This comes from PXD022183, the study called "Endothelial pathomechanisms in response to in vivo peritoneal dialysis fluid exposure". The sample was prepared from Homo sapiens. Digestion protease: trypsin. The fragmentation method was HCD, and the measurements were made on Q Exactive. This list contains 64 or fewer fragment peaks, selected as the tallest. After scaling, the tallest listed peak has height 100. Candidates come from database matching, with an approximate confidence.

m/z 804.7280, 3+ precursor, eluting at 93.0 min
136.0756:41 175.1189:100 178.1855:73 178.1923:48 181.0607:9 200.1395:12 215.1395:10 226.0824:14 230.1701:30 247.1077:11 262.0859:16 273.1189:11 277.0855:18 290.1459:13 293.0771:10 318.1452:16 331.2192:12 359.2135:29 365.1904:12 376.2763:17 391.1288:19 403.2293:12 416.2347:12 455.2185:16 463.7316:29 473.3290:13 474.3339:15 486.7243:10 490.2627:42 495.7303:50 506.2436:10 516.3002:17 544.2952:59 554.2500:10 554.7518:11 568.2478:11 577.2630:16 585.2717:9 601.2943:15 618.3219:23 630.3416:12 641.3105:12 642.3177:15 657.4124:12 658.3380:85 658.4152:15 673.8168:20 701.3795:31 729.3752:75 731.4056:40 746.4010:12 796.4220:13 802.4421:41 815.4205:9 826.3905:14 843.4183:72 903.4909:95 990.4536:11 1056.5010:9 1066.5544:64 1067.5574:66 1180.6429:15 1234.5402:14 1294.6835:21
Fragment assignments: Imm-Y = 136.0756 | y1 = 175.1189 | intact tag = 230.1701 | internal NM(+15.99) = 262.0859 | y2-NH3 = 273.1189 | internal M(+15.99)E = 277.0855 | y2 = 290.1459 | a1 = 331.2192 | b1 = 359.2135 | internal NM(+15.99)E = 391.1288 | y3 = 403.2293 | b2 = 416.2347 | y4 = 490.2627 | a3 = 516.3002 | b3 = 544.2952 | y5-NH3 = 601.2943 | y5 = 618.3219 | a4 = 630.3416 | b4-NH3 = 641.3105 | b4 = 658.3380 | a5 = 701.3795 | b5 = 729.3752 | y6 = 731.4056 | y7 = 802.4421 | a6 = 815.4205 | b6-NH3 = 826.3905 | b6 = 843.4183 | y8 = 903.4909 | b7 = 990.4536 | y9 = 1066.5544 | y9 13C = 1067.5574
Sequence: (+229.16)-EGQNANM(+15.99)ENLYTALQSIDR
How sure: 0.99
Modifications: a TMT 6/10/11-plex tag on the N-terminus and oxidation on M7 | Calculated mass: 2411.1590 Da | Matched intensity: 65% | Backbone bonds with an ion: 16 of 18 | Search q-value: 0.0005 | Species: Homo sapiens | Order not fixed by the main ion series: E8-L10